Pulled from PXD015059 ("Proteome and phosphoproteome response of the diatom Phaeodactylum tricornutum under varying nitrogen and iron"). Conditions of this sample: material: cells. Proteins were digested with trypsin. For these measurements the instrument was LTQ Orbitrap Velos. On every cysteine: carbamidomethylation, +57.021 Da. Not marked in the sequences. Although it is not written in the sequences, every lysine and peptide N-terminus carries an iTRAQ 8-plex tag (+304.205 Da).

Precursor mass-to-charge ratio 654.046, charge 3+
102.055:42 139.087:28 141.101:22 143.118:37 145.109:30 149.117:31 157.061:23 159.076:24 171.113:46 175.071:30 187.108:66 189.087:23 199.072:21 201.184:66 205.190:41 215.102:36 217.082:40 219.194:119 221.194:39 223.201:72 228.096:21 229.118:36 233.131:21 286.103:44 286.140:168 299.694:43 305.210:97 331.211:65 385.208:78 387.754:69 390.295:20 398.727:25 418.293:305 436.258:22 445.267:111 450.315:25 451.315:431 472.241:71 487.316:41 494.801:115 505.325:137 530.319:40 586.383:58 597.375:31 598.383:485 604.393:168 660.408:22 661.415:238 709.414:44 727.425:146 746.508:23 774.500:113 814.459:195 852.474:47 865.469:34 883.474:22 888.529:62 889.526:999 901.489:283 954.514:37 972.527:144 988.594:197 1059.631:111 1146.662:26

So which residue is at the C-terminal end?
Lysine, written K.

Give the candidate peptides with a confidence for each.
ISVGLDVASSEFK (confidence 99%)

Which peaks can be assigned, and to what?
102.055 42 imm. E
139.087 28 ?
141.101 22 ?
143.118 37 int. GL-CO
145.109 30 ?
149.117 31 ?
157.061 23 int. SS-H2O
159.076 24 int. AS
171.113 46 int. GL
175.071 30 int. SS
187.108 66 int. SV
189.087 23 int. SE-CO
199.072 21 int. SE-H2O
201.184 66 ?
205.190 41 ?
215.102 36 int. DV
217.082 40 int. SE
219.194 119 ?
221.194 39 ?
223.201 72 ?
228.096 21 ?
229.118 36 int. LD
233.131 21 ?
286.103 44 ?
286.140 168 int. GLD
299.694 43 y2^2
305.210 97 tag ion
331.211 65 ?
385.208 78 int. VGLD
387.754 69 ?
390.295 20 ?
398.727 25 y4-H2O^2
418.293 305 b1
436.258 22 ?
445.267 111 ?
450.315 25 ?
451.315 431 y1
472.241 71 ?
487.316 41 b2-H2O
494.801 115 ?
505.325 137 b2
530.319 40 ?
586.383 58 b3-H2O
597.375 31 ?
598.383 485 y2
604.393 168 b3
660.408 22 ?
661.415 238 b4
709.414 44 y3-H2O
727.425 146 y3
746.508 23 a5
774.500 113 b5
814.459 195 y4
852.474 47 ?
865.469 34 ?
883.474 22 y5-H2O
888.529 62 ?
889.526 999 b6
901.489 283 y5
954.514 37 y6-H2O
972.527 144 y6
988.594 197 b7
1059.631 111 b8
1146.662 26 b9

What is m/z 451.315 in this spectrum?
Identity of m/z 451.315: y1 - the last residue (K), charge 1+.

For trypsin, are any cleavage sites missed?
Missed cleavages: none.

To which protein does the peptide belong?
phosphopyruvate hydratase (PHATRDRAFT_bd1572, B7S3N7), residues 262 to 274 (shared; other genes: 1).

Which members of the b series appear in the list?
b1, b2, b3, b4, b5, b6, b7, b8 and b9.